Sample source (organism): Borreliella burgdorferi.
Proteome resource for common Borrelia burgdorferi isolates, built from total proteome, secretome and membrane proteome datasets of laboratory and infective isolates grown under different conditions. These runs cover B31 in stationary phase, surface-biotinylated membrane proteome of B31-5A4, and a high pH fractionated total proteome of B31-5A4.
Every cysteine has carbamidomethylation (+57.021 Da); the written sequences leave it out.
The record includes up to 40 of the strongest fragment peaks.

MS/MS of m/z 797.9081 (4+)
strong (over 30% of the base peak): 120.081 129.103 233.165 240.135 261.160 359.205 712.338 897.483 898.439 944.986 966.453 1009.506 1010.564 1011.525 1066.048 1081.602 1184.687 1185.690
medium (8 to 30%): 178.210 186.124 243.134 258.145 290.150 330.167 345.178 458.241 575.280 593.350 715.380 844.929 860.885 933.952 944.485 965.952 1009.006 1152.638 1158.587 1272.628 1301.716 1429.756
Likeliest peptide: not identified
Neutral mass: 3187.603 Da